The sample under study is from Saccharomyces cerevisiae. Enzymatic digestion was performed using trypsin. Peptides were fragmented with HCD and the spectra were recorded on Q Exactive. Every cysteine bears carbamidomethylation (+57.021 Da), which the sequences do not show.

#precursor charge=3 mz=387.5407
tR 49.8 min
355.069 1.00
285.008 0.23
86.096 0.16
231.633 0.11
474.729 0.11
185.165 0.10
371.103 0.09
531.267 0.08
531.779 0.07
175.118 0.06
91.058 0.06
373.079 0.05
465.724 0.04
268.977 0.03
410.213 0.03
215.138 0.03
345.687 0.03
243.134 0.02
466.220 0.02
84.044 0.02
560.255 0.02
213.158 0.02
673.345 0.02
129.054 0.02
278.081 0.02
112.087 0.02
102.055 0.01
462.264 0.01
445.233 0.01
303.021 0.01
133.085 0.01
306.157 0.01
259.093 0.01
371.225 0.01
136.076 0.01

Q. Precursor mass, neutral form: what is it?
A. Using (m/z − 1.00728) × 3, the mass is 1159.600 Da.

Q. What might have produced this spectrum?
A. VLEELDMRR (confidence 0.99)

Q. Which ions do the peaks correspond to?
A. y_1 (175.118), y_3 (462.264), y_3^2 (231.633), y_5^2 (345.687), y_6^2 (410.213), y_7^2 (474.729), y_8^2 (531.267), b_2 (213.158), y_3-17 (445.233), y_4-17 (560.255), y_5-17 (673.345), y_7-18^2 (465.724), y_7-17^2 (466.220), a_2 (185.165), Imm-E-18 (84.044), Imm-L/I (86.096), Imm-E (102.055), Imm-R-17 (112.087)

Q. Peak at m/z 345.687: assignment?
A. That peak, m/z 345.687, is y_5^2: the last 5 residues (LDMRR), charge 2+.

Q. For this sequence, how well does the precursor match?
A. The calculated m/z is 387.5413, so the error is -1.4 ppm.

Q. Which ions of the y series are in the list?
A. y1, y3, y5, y6, y7 and y8.

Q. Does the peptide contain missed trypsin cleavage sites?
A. It contains 1, located after R8.